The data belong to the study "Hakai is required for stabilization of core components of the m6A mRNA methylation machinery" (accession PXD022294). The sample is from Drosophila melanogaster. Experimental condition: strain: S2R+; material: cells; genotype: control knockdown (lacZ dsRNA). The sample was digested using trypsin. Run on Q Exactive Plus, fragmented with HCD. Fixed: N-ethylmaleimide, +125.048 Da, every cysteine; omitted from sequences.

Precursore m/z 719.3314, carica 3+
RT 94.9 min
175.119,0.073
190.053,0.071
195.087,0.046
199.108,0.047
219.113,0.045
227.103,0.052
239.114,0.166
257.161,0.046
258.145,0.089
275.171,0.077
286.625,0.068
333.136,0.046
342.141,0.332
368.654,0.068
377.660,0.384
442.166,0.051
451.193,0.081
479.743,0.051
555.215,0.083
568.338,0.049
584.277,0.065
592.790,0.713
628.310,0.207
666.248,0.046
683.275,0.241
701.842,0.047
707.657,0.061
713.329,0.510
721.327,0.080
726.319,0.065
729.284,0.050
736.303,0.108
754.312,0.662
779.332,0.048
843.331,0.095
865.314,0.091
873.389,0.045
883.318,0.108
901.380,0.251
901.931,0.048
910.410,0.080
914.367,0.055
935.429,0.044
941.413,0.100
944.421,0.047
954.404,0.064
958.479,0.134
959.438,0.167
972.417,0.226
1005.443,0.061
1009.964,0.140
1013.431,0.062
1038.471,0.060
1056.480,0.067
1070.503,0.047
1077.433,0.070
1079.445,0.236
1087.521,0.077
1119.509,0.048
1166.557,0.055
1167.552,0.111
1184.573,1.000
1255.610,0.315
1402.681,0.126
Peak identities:
ion	m/z
y2	275.171
y7	958.479
y7 2+	479.743
y8	1087.521
y9	1184.573
y9 2+	592.790
y10	1255.610
y10 2+	628.310
y11	1402.681
y11 2+	701.842
y15 2+	901.931
y16 2+	959.438
y17 2+	1009.964
b2	239.114
b5	555.215
b6	683.275
b6 2+	342.141
b7	754.312
b7 2+	377.660
b8	901.380
b8 2+	451.193
b9	972.417
b16 2+	941.413
b17 2+	1005.443
y2-H2O	257.161
y2-NH3	258.145
y8-NH3	1070.503
y9-H2O	1166.557
y9-NH3	1167.552
y9-NH3 2+	584.277
b6-NH3	666.248
b6-H2O 2+	333.136
b7-H2O	736.303
b7-H2O 2+	368.654
b9-H2O	954.404
a7	726.319
a8	873.389
a9	944.421
parent-H2O 3+	713.329
PE-CO internal	199.108
AF internal	219.113
PE internal	227.103
Leading candidate: HTDSNQAFAPEGCRLEQK
Certainty: 0.99
Molecular formula: C90H138N28O32S
Monoisotopic mass: 2154.9753 Da
Bond coverage: 12 of 17
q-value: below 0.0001
From protein: Enhancer of mRNA-decapping protein 4 homolog (Ge-1, Q9VKK1)
Protein's organism: Drosophila melanogaster